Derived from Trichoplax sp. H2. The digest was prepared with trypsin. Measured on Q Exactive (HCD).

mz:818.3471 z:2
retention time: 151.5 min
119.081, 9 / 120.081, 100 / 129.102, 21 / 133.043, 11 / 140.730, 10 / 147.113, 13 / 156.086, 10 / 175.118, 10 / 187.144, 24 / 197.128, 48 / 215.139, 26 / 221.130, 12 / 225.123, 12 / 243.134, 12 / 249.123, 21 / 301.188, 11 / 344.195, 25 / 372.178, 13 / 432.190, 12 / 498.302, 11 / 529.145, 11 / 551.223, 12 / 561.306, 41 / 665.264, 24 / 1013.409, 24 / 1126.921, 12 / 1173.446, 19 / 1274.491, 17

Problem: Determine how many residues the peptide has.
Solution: 13 residues long.

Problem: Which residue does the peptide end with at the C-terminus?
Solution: Residue: arginine (R).

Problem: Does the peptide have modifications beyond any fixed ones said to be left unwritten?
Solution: Yes. To be listed: carbamidomethylation on C5 and carbamidomethylation on C11.

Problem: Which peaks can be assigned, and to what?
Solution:
m/z 175.12: y(1)+
m/z 551.22: y(4)+
m/z 665.26: y(5)+
m/z 1013.41: y(8)+
m/z 1173.45: y(9)+
m/z 1274.49: y(10)+
m/z 215.14: b(2)+
m/z 197.13: b(2)-H2O+
m/z 344.20: b(3)-H2O+
m/z 187.14: a(2)+
m/z 221.13: internal TF-CO
m/z 249.12: internal TF
m/z 120.08: Imm-F
m/z 133.04: Imm-C(cam)

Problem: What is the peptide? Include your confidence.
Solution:
  LTFTC(+57.02)SNFNSC(+57.02)ER | near certain

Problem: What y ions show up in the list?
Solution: y1, y4, y5, y8, y9 and y10.

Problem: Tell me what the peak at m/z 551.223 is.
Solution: That's y(4)+ at m/z 551.223, in other words the last 4 residues (SCER), charge 1+.

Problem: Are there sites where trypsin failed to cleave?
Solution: There are none.

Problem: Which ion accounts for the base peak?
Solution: mz=120.081; ion=Imm-F; description=the immonium ion of phenylalanine